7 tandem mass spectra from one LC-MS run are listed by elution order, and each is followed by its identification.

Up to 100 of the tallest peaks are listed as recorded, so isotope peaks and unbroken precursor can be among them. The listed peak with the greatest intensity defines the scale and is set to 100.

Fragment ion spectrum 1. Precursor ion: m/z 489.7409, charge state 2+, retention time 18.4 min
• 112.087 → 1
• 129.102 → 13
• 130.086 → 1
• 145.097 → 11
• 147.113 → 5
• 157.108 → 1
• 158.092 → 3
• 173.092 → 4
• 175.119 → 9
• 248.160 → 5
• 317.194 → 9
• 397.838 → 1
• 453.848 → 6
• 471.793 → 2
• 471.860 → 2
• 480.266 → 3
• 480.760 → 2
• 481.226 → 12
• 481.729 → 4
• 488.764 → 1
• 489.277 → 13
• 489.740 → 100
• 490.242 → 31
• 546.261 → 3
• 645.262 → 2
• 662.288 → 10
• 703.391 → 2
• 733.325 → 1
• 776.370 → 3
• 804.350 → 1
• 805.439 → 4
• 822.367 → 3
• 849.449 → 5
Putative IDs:
1. RFENDAAR, probability 98%
Elemental formula: C40H63N15O14
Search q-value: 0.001
Source protein: AGC kinase (BN1205_066990, B9PMK9)
Species: Toxoplasma gondii
Fragment ions:
175.119,y1
317.194,y3
546.261,y5
822.367,y7
662.288,b5
733.325,b6
804.350,b7
157.108,y1-H2O
158.092,y1-NH3
645.262,b5-NH3
776.370,a7
481.226,precursor-NH3 2+
489.740,precursor 2+
112.087,Imm-R-NH3
481.729,precursor-NH3 2+ iso1
490.242,precursor 2+ iso1

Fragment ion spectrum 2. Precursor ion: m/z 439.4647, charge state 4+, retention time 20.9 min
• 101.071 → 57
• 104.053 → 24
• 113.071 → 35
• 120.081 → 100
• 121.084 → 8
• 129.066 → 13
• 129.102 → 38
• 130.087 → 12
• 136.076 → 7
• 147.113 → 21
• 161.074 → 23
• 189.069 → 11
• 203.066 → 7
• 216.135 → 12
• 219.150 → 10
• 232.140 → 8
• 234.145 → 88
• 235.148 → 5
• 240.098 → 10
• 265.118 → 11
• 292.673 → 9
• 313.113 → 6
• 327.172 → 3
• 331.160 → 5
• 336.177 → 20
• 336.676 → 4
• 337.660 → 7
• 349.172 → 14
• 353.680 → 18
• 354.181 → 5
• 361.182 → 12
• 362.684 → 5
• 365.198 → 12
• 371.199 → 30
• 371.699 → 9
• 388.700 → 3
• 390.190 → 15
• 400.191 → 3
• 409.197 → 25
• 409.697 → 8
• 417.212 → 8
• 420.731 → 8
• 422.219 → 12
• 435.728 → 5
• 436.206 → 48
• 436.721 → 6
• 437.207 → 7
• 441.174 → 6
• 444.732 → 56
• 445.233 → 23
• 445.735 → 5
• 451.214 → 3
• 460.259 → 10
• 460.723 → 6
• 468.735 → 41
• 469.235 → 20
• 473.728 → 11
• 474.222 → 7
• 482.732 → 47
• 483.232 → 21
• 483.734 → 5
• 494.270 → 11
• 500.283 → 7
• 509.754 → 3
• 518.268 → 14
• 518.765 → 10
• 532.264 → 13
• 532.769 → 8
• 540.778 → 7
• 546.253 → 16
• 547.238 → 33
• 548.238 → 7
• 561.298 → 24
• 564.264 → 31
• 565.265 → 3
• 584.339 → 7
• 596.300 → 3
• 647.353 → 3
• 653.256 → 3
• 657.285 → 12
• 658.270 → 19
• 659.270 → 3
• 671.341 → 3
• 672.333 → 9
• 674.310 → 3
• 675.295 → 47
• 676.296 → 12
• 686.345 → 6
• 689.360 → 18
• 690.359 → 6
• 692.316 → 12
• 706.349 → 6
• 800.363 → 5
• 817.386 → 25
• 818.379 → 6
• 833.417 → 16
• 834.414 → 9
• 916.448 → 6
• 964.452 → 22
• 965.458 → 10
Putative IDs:
1. KKQDEGMFVQQSDSK, probability 99%
Elemental formula: C73H119N21O27S
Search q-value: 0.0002
Fragment ions:
147.113,y1
234.145,y2
349.172,y3
436.206,y4
564.264,y5
692.316,y6
129.102,b2 2+
500.283,b4
686.345,b6
817.386,b7
409.197,b7 2+
964.452,b8
482.732,b8 2+
532.264,b9 2+
596.300,b10 2+
130.087,y1-NH3
216.135,y2-H2O
331.160,y3-H2O
546.253,y5-H2O
547.238,y5-NH3
674.310,y6-H2O
675.295,y6-NH3
337.660,y6-H2O 2+
460.723,y8-H2O 2+
800.363,b7-NH3
400.191,b7-H2O 2+
473.728,b8-H2O 2+
474.222,b8-NH3 2+
161.074,internal GM-CO
189.069,internal GM
203.066,internal SD
101.071,Imm-Q
104.053,Imm-M
120.081,Imm-F
121.084,Imm-F iso1
235.148,y2 iso1
409.697,b7 2+ iso1
437.207,y4 iso1
483.232,b8 2+ iso1
483.734,b8 2+ iso2
532.769,b9 2+ iso1
548.238,y5-NH3 iso1
565.265,y5 iso1
676.296,y6-NH3 iso1
965.458,b8 iso1

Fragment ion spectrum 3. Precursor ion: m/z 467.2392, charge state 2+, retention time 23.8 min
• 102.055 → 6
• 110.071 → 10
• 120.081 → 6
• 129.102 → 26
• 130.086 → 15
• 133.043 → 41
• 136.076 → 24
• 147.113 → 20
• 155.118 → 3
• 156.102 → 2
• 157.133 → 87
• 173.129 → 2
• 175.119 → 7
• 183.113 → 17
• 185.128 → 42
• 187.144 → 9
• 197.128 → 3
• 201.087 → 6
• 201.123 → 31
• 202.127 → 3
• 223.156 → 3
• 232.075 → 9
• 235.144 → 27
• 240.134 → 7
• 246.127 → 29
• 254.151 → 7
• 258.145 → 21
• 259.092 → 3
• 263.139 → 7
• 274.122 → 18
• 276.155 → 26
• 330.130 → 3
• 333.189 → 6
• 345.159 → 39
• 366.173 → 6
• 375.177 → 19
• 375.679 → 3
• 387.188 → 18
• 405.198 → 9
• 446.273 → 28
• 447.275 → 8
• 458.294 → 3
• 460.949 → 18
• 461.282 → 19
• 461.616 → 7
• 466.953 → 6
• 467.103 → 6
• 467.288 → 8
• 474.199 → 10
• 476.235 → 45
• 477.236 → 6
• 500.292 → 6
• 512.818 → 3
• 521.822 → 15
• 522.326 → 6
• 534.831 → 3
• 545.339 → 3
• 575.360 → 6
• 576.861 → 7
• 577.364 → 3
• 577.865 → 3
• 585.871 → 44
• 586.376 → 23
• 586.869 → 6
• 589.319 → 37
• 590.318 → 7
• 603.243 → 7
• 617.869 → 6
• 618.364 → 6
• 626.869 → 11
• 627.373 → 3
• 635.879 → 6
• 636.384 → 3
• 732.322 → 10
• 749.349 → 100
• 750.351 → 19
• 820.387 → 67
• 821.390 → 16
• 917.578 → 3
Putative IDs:
1. LAC(cam)LAEEK, probability 99%
Elemental formula: C39H68N10O14S
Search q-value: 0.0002
Source protein: Alveolin domain containing intermediate filament IMC14 (BN1205_073840, V4YVB5)
Species: Toxoplasma gondii
Fragment ions:
147.113,y1
276.155,y2
405.198,y3
476.235,y4
589.319,y5
749.349,y6
375.177,y6 2+
820.387,y7
185.128,b2
345.159,b3
129.102,y1-H2O
130.086,y1-NH3
258.145,y2-H2O
387.188,y3-H2O
732.322,y6-NH3
366.173,y6-H2O 2+
157.133,a2
201.087,internal AE
232.075,internal AC(cam)
246.127,internal C(cam)L-CO
259.092,internal EE
274.122,internal C(cam)L
330.130,internal AEE
474.199,internal C(cam)LAE
102.055,Imm-E
133.043,Imm-C(cam)
375.679,y6 2+ iso1
477.236,y4 iso1
590.318,y5 iso1
750.351,y6 iso1
821.390,y7 iso1

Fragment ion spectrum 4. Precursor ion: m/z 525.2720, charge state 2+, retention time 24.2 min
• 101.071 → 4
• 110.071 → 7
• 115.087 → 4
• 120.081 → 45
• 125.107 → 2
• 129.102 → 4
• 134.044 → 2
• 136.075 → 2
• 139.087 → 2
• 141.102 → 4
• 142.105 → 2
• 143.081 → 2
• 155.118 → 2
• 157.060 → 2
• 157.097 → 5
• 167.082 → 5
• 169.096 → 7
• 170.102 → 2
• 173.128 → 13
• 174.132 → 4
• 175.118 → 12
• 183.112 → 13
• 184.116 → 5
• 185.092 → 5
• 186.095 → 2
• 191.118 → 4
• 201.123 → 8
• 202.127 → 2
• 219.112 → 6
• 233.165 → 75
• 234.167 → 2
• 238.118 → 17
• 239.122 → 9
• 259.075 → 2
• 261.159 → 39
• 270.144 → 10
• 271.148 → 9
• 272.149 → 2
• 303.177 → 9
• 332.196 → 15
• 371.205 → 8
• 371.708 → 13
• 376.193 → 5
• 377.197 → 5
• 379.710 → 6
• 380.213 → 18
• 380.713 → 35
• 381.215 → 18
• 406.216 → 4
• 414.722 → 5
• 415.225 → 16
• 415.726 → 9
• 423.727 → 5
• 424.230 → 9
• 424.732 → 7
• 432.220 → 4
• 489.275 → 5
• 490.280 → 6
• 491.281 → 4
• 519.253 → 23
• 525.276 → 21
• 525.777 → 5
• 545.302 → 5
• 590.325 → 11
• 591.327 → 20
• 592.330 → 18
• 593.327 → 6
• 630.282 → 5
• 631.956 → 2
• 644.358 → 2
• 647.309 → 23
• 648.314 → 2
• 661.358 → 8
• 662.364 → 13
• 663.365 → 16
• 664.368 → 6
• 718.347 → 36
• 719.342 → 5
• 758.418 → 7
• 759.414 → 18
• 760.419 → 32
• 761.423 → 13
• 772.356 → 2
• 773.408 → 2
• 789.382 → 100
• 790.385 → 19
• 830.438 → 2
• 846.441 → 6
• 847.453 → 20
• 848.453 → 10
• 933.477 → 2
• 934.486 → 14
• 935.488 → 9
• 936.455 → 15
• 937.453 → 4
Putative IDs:
1. LFAAQSEGAR, probability 99%
Elemental formula: C45H72N14O15
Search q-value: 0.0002
Source protein: Uncharacterized protein (BN1205_092210, B6KGI0)
Species: Toxoplasma gondii
Fragment ions:
175.118,y1
303.177,y3
432.220,y4
519.253,y5
647.309,y6
718.347,y7
789.382,y8
936.455,y9
261.159,b2
332.196,b3
630.282,y6-NH3
772.356,y8-NH3
233.165,a2
115.087,internal AA-CO
143.081,internal AA
191.118,internal FA-CO
219.112,internal FA
101.071,Imm-Q
120.081,Imm-F
234.167,a2 iso1
648.314,y6 iso1
790.385,y8 iso1
937.453,y9 iso1

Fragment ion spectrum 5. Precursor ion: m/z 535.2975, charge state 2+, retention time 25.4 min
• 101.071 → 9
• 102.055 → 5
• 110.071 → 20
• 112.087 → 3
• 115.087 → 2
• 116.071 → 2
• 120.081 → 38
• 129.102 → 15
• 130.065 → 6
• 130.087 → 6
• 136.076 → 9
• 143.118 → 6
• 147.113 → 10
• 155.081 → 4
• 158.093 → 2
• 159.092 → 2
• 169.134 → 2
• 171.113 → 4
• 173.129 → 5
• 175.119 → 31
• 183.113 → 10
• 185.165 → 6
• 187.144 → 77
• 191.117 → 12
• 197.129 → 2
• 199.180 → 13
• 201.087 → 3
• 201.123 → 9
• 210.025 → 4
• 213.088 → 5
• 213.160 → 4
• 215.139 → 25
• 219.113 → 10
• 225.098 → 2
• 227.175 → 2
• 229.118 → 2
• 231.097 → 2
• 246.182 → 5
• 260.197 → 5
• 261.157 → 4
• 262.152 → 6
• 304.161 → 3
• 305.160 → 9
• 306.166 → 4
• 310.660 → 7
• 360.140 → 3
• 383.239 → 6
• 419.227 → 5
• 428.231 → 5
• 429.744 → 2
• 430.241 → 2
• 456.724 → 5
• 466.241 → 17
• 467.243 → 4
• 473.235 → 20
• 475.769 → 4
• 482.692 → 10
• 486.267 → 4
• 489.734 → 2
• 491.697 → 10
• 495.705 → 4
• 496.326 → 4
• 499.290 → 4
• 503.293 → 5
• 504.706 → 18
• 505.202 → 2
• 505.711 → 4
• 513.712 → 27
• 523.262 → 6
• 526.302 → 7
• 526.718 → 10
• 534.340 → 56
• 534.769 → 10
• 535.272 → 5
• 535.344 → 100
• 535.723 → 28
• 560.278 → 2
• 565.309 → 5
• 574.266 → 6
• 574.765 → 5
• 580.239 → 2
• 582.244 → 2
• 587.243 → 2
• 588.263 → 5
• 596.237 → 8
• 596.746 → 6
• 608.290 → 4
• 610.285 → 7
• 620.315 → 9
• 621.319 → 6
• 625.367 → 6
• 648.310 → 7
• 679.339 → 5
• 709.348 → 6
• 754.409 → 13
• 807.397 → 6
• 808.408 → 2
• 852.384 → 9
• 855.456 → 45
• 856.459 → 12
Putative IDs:
1. TLTEELHVK, probability 99%
Elemental formula: C47H80N12O16
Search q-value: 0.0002
Source protein: NADH:ubiquinone reductase (non-electrogenic) (BN1205_082690, B9PTW2)
Species: Toxoplasma gondii
Fragment ions:
147.113,y1
246.182,y2
383.239,y3
496.326,y4
625.367,y5
754.409,y6
855.456,y7
428.231,y7 2+
215.139,b2
574.266,b5
129.102,y1-H2O
130.087,y1-NH3
419.227,y7-H2O 2+
475.769,y8-H2O 2+
197.129,b2-H2O
187.144,a2
360.140,internal TEE
102.055,Imm-E
110.071,Imm-H
856.459,y7 iso1

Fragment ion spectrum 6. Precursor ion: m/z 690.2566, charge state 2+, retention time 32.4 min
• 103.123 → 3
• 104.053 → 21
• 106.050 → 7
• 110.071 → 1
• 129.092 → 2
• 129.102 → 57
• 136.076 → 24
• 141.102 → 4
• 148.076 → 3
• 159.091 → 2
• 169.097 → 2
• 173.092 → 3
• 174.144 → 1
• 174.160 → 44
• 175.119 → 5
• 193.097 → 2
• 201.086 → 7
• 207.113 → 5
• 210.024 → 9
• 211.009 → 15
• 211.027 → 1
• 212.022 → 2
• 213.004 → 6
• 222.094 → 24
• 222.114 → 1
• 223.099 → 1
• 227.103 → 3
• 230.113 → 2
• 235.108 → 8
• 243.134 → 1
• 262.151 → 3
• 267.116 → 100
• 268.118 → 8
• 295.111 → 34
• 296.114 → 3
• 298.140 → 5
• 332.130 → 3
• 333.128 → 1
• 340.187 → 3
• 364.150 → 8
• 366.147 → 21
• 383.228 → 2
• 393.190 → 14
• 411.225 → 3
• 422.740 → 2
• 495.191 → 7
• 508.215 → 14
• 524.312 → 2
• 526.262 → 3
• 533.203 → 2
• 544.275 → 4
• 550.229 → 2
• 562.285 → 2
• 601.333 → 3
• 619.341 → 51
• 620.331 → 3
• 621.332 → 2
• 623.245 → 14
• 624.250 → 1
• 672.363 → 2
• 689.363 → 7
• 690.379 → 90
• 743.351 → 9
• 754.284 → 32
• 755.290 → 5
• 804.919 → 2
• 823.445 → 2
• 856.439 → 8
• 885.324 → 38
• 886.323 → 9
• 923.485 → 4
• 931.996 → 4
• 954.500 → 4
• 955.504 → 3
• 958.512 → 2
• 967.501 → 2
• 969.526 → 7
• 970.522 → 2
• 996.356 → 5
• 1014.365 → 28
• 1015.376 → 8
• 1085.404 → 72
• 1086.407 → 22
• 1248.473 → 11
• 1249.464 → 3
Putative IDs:
1. MYAEMMDDMSR, probability 99%
Elemental formula: C54H86N14O20S4
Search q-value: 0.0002
Source protein: Heat shock protein 28 (BN1205_033900, B9PSE4)
Species: Toxoplasma gondii
Fragment ions:
175.119,y1
262.151,y2
393.190,y3
508.215,y4
623.245,y5
754.284,y6
885.324,y7
1014.365,y8
1085.404,y9
1248.473,y10
295.111,b2
366.147,b3
495.191,b4
996.356,y8-H2O
267.116,a2
173.092,internal AE-CO
201.086,internal AE
207.113,internal YA-CO
235.108,internal YA
332.130,internal AEM
364.150,internal YAE
104.053,Imm-M
136.076,Imm-Y
268.118,a2 iso1
296.114,b2 iso1
624.250,y5 iso1
755.290,y6 iso1
886.323,y7 iso1
1015.376,y8 iso1
1086.407,y9 iso1

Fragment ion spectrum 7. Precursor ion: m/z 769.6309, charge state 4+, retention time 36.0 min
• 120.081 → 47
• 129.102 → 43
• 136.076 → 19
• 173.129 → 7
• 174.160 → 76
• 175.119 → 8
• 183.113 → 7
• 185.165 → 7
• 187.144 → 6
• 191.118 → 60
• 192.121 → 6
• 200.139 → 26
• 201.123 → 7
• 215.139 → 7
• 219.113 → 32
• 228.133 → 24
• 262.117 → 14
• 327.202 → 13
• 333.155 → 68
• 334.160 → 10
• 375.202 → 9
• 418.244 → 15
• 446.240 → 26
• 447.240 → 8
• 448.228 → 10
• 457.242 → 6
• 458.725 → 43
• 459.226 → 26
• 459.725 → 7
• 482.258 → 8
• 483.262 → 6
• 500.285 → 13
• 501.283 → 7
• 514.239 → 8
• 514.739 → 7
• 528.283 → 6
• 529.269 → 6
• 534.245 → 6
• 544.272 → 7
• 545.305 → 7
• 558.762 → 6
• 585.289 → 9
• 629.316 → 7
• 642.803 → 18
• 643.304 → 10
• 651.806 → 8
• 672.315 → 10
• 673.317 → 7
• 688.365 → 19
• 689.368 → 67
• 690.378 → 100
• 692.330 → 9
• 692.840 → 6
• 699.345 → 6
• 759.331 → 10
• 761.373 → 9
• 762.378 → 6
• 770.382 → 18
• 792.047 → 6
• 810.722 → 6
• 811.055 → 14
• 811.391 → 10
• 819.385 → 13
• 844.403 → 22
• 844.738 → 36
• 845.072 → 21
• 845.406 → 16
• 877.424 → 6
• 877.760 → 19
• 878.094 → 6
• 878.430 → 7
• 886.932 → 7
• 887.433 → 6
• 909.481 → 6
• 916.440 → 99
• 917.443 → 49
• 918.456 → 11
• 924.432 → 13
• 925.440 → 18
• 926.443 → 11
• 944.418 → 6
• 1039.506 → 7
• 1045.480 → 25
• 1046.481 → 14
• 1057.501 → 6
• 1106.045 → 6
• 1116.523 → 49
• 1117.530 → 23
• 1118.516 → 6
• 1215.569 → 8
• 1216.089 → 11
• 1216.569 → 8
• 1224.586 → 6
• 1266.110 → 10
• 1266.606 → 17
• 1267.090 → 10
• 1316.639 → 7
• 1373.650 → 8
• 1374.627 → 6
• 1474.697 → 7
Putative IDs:
1. AFNLVTGYGSGHVGQITGSIAEPFSHSWR, probability 99%
Elemental formula: C139H203N39O41
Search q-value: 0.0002
Fragment ions:
175.119,y1
448.228,y3
585.289,y4
672.315,y5
819.385,y6
916.440,y7
458.725,y7 2+
1045.480,y8
1116.523,y9
558.762,y9 2+
1316.639,y11
1373.650,y12
1474.697,y13
886.932,y16 2+
1215.569,y23 2+
810.722,y23 3+
1266.110,y24 2+
844.403,y24 3+
877.424,y25 3+
219.113,b2
333.155,b3
446.240,b4
545.305,b5
514.239,y8-H2O 2+
528.283,b5-NH3
629.316,b6-NH3
191.118,a2
418.244,a4
173.129,internal VT-CO
183.113,internal VT-H2O
187.144,internal IT-CO
200.139,internal NL-CO
201.123,internal VT
215.139,internal IT
228.133,internal NL
262.117,internal FN
327.202,internal NLV
375.202,internal FNL
120.081,Imm-F
136.076,Imm-Y
192.121,a2 iso1
334.160,b3 iso1
447.240,b4 iso1
459.226,y7 2+ iso1
459.725,y7 2+ iso2
514.739,y8-H2O 2+ iso1
673.317,y5 iso1
811.055,y23 3+ iso1
811.391,y23 3+ iso2
844.738,y24 3+ iso1
845.072,y24 3+ iso2
845.406,y24 3+ iso3
877.760,y25 3+ iso1
878.094,y25 3+ iso2
878.430,y25 3+ iso3
887.433,y16 2+ iso1
917.443,y7 iso1
1046.481,y8 iso1
1117.530,y9 iso1
1266.606,y24 2+ iso1

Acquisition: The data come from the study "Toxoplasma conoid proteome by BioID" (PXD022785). The sample was taken from Toxoplasma gondii RH. About 2 billion tachyzoites given 150 µM biotin for 24 h, lysed in RIPA, streptavidin magnetic bead enrichment, on-bead trypsin digestion, C18 desalting; nano-UPLC C18 30-min gradient, Q Exactive DDA top-20 HCD, positive mode. Conditions of this sample: strain: RH Δku80 TATi; material: tachyzoites; treatment: biotin; dose: 150 µM; time: 24 h; medium: ED1 medium in human foreskin fibroblasts; extract: streptavidin pulldown. Proteins were subjected to digestion with trypsin. Acquired on Q Exactive.